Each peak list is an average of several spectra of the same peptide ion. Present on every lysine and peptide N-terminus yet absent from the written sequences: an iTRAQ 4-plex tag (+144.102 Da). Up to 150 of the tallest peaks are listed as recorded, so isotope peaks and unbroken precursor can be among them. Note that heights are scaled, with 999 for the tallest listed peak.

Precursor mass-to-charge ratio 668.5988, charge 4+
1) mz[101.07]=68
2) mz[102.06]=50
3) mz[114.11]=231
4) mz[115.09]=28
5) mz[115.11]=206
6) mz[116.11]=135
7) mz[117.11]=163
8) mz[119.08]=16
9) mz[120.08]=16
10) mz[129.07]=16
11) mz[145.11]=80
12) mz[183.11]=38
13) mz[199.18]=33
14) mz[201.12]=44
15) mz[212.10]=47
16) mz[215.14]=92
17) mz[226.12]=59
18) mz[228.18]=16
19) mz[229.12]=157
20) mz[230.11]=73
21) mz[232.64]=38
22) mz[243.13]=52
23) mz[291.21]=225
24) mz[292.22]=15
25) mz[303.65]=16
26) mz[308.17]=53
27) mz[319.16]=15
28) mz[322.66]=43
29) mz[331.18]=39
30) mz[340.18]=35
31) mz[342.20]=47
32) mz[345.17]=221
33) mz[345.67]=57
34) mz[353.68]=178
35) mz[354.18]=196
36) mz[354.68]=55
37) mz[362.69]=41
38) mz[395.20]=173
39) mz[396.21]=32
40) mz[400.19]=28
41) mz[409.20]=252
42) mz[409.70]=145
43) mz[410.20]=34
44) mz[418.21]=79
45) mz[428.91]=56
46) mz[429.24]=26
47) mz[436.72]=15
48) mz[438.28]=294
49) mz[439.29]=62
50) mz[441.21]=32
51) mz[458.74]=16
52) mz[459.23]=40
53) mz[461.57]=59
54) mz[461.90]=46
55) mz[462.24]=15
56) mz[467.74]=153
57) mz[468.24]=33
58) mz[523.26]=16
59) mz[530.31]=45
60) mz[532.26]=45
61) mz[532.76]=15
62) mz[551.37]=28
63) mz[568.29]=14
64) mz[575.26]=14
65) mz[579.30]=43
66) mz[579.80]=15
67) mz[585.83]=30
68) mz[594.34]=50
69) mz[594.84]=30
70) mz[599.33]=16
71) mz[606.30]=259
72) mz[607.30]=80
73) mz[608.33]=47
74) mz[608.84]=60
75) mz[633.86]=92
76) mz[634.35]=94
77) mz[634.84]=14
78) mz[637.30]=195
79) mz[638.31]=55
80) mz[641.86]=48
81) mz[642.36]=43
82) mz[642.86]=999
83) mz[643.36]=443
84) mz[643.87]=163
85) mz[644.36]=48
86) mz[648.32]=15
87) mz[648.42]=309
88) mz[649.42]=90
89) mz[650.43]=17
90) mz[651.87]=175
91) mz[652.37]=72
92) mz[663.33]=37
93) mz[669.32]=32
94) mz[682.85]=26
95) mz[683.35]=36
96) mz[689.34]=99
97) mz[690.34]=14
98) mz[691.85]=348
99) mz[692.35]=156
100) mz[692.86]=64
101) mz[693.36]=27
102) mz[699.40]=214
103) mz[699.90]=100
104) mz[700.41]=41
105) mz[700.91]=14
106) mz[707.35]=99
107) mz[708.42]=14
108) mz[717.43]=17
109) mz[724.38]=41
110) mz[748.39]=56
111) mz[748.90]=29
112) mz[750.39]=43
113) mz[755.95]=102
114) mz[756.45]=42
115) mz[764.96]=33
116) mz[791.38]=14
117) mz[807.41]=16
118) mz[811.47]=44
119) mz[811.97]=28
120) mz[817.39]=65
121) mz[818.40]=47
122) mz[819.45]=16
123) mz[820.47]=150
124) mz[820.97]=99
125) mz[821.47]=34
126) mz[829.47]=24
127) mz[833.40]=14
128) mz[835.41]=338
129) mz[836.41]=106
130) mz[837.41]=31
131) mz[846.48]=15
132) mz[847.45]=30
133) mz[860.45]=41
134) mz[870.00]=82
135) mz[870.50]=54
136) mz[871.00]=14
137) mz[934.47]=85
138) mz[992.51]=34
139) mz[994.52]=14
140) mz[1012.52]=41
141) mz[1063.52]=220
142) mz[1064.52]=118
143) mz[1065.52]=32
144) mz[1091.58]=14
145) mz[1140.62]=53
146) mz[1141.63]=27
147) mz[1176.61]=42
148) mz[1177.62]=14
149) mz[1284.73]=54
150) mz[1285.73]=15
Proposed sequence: YSPNTQVEILPQGRES(+79.97)PIFK - 99%
Modifications: phosphorylation on S16
Monoisotopic mass: 2670.3662 Da
Protein's organism: Mus musculus
Order taken from the database: P3-N4, P11-Q12, G13-S16
Labelled peaks:
Q immonium 101.07
E immonium 102.06
reporter 114.11
reporter 115.11
reporter 116.11
reporter 117.11
F immonium 120.08
whole tag 145.11
internal VE-CO 201.12
internal PN 212.10
internal EI-CO 215.14
internal PQ 226.12
internal VE 229.12
internal TQ 230.11
internal EI 243.13
y1 291.21
y1 13C 292.22
b1 308.17
internal VEI 342.20
b2 395.20
b2 13C 396.21
y2 438.28
y2 13C 439.29
internal PNTQ 441.21
y10+++ 461.57
y10+++ 13C 461.90
y10+++ 13C2 462.24
y8-H3PO4++ 530.31
y3 551.37
internal PQGRE 568.29
y8++ 579.30
y8++ 13C 579.80
y9-H3PO4++ 594.34
y9-H3PO4++ 13C 594.84
b4 606.30
b4 13C 607.30
y10-H3PO4++ 642.86
y10-H3PO4++ 13C 643.36
y10-H3PO4++ 13C2 643.87
y10-H3PO4++ 13C3 644.36
y4 648.42
y4 13C 649.42
y4 13C2 650.43
internal PNTQVE 669.32
y10-H2O++ 682.85
y10-H2O++ 13C 683.35
b5-H2O 689.34
b5-H2O 13C 690.34
y10++ 691.85
y10++ 13C 692.35
y10++ 13C2 692.86
y10++ 13C3 693.36
y11-H3PO4++ 699.40
y11-H3PO4++ 13C 699.90
y11-H3PO4++ 13C2 700.41
y11-H3PO4++ 13C3 700.91
b5 707.35
y11++ 748.39
y11++ 13C 748.90
y12-H3PO4++ 755.95
y12-H3PO4++ 13C 756.45
a6 807.41
b6-H2O 817.39
b6-H2O 13C 818.40
y13-H3PO4++ 820.47
y13-H3PO4++ 13C 820.97
y13-H3PO4++ 13C2 821.47
b6 835.41
b6 13C 836.41
b6 13C2 837.41
y6-H3PO4 846.48
y13-H2O++ 860.45
y14-H3PO4++ 870.00
y14-H3PO4++ 13C 870.50
y14-H3PO4++ 13C2 871.00
b7 934.47
b8 1063.52
b8 13C 1064.52
b8 13C2 1065.52
b9 1176.61
b9 13C 1177.62
y10-H3PO4 1284.73
y10-H3PO4 13C 1285.73

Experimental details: The sample under study is from Mus musculus. MS/MS fragmentation: HCD.